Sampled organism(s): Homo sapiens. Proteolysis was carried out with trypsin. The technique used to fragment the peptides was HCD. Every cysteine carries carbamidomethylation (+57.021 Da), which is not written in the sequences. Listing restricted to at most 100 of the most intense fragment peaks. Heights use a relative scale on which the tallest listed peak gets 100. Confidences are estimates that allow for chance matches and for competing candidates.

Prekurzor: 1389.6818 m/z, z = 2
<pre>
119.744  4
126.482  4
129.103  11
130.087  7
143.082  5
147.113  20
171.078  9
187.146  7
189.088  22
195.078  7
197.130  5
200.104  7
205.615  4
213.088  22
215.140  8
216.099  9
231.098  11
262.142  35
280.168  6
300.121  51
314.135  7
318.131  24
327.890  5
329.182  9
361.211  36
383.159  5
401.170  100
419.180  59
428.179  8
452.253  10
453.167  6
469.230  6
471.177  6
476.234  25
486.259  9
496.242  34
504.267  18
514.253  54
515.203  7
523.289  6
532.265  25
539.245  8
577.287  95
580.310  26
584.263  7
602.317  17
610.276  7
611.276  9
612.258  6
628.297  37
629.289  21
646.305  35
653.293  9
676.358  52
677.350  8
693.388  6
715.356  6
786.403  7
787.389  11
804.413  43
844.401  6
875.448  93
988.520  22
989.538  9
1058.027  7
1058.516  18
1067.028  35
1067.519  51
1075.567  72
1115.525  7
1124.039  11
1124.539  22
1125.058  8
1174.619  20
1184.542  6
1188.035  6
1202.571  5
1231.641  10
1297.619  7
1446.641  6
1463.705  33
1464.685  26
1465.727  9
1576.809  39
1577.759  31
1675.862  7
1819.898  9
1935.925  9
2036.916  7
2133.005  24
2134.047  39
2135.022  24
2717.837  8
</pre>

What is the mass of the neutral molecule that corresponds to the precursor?
It is 2777.349 Da, since (m/z − 1.00728) × 2 gives that value.

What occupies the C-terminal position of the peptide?
The residue is lysine (K).

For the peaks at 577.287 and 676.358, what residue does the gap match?
The gap equals 99.071 and corresponds to valine (V), which has a residue mass of 99.068.

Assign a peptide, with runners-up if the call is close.
1) TSETINPTDGSVICQ(+0.98)VSLAQVTDVDK | very high

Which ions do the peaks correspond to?
129.10: y1-H2O
130.09: y1-NH3
147.11: y1
171.08: b2-H2O
187.15: int. TI-CO
189.09: b2
197.13: int. TI-H2O
200.10: int. AQ
213.09: int. ET-H2O
215.14: int. TI
231.10: int. ET
262.14: y2
300.12: b3-H2O
314.14: int. PTD
318.13: b3
329.18: int. TIN
361.21: y3
401.17: b4-H2O
419.18: b4
428.18: int. NPTD
476.23: y4
504.27: a5
514.25: b5-H2O
532.27: b5
577.29: y5
628.30: b6-H2O
629.29: b6-NH3
646.31: b6
676.36: y6
786.40: y7-H2O
787.39: y7-NH3
804.41: y7
844.40: b8
875.45: y8
988.52: y9
1058.03: y20-H2O++
1058.52: y10-NH3
1067.03: y20++
1075.57: y10
1115.53: y21-NH3++
1124.04: y21++
1124.54: y21++ isotope
1174.62: y11
1184.54: b12-H2O
1202.57: b12
1297.62: b13-H2O
1463.71: y13
1576.81: y14
1675.86: y15
1819.90: y17
2133.01: y20